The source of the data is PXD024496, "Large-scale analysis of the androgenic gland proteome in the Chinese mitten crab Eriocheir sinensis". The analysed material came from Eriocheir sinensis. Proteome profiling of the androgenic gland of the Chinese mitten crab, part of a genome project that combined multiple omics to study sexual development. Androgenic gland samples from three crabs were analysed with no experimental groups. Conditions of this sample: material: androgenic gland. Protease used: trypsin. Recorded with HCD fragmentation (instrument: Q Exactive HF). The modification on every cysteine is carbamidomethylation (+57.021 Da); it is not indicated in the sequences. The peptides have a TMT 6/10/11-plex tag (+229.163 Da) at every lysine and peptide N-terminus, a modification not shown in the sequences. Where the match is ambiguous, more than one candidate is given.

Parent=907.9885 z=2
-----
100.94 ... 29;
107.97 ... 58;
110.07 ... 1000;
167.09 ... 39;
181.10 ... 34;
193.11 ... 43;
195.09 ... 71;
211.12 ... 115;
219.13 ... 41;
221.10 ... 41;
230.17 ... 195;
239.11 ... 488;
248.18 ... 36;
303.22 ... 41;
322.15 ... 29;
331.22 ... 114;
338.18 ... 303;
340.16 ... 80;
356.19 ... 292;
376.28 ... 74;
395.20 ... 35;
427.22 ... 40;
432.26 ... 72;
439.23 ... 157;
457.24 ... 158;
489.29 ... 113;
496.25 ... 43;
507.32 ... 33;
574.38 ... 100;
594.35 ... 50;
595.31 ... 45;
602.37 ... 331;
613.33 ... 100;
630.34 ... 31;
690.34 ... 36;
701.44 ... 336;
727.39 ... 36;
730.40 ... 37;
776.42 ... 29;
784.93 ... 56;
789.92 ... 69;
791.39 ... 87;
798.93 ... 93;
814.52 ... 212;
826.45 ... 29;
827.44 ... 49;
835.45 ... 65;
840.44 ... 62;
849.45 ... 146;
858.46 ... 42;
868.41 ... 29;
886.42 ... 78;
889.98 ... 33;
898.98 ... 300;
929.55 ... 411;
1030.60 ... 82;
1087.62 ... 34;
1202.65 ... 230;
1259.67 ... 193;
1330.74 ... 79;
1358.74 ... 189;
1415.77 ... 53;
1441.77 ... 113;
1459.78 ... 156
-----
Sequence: TTGIVLDTGDGVTHTV
Confidence in the match: confident
PTMs: only the fixed ones
Formula: C75[13C]4H132N19[15N]O28
Precursor mass error: -0.0 ppm
Bond coverage: 15 of 15
Precursor neutral mass: 1813.962 Da
Peptide ends: one end was not made by the enzyme
Residues the ladder does not order: none
Peak annotations: imm. H 110.07; internal TH-28 211.12; y2 219.13; internal TH-18 221.10; tag ion 230.17; internal TH 239.11; a1 303.22; internal THT-18 322.15; b1 331.22; y3-18 338.18; internal THT 340.16; y3 356.19; internal GVTH 395.20; b2 432.26; y4-18 439.23; y4 457.24; b3 489.29; a4 574.38; y6-18 595.31; b4 602.37; y6 613.33; b5 701.44; b14-18(2+) 789.92; b14(2+) 798.93; b6 814.52; b15-18(2+) 840.44; b15(2+) 849.45; y9-18 868.41; y9 886.42; precursor-18(2+) 898.98; b7 929.55; b8 1030.60; b9 1087.62; b10 1202.65; b11 1259.67; a12 1330.74; b12 1358.74; b13-18 1441.77; b13 1459.78